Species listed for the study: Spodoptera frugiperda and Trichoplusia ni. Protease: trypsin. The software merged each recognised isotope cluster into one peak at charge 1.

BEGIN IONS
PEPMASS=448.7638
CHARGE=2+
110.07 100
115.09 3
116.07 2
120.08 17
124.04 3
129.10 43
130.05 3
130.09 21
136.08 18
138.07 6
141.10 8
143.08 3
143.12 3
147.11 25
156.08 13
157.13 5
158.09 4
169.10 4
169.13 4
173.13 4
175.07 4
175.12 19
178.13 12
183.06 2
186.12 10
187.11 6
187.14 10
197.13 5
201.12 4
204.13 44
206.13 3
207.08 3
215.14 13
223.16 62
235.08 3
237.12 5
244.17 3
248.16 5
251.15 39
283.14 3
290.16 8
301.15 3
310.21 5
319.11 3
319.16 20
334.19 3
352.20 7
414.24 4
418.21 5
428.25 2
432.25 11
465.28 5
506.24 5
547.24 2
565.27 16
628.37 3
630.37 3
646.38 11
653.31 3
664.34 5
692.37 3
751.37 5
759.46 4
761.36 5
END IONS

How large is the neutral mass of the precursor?
A neutral mass of 895.513 Da follows from (m/z − 1.00728) × 2.

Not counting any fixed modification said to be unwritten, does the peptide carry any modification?
Negative.

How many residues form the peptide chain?
Number of residues: 8.

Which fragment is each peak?
110.07 imm(H), 129.10 y1-H2O, 130.09 y1-NH3, 147.11 y1, 186.12 y2-H2O, 187.11 y2-NH3, 187.14 int. IT-CO, 197.13 int. IT-H2O, 204.13 y2, 215.14 int. IT, 223.16 a2, 251.15 b2, 301.15 y3-H2O, 319.16 y3, 334.19 b3-H2O, 352.20 b3, 414.24 y4-H2O, 432.25 y4, 465.28 b4, 646.38 y6, 759.46 y7

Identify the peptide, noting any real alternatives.
HITIIDGK (prob. 99%)